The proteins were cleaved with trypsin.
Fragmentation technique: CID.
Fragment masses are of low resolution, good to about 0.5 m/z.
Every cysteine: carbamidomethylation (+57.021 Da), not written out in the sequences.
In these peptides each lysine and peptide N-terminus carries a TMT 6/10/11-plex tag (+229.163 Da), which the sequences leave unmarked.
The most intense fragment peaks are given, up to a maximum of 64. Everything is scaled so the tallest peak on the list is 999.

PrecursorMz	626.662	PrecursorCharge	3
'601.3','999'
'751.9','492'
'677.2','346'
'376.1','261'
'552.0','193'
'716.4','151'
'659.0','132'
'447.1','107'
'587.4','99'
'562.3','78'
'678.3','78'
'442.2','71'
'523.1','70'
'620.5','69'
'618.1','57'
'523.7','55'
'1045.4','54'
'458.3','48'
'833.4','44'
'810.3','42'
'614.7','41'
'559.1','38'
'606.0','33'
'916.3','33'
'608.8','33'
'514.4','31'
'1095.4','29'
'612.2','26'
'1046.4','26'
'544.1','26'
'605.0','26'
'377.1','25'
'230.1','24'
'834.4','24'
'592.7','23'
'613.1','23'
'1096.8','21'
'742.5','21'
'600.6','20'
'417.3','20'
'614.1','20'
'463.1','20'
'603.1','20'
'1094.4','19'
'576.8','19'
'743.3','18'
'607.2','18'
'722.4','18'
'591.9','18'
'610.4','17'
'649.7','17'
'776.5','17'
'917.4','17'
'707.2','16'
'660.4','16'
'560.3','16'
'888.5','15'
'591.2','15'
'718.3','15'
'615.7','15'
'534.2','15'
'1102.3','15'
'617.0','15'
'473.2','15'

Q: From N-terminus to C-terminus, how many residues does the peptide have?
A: The peptide has 14 residues.

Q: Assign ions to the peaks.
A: 376.1 is y1, 447.1 is y2, 562.3 is y3, 677.2 is y4, 833.4 is y6, 612.2 is y9++, 559.1 is b4, 916.3 is b7, 1045.4 is b8, 523.1 is b8++, 552.0 is b9++, 601.3 is b10++, 659.0 is b11++, 716.4 is b12++, 751.9 is b13++, 544.1 is y3-H2O, 377.1 is y1 13C, 560.3 is b4 13C, 678.3 is y4 13C, 834.4 is y6 13C, 917.4 is b7 13C, 1046.4 is b8 13C

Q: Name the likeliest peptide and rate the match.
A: QGGSPM[Oxidation]IEGVDDAK [confident, 99%]

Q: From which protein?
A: Unconventional myosin-Va (Myo5a, Q99104, Mus musculus), residues 290 to 303.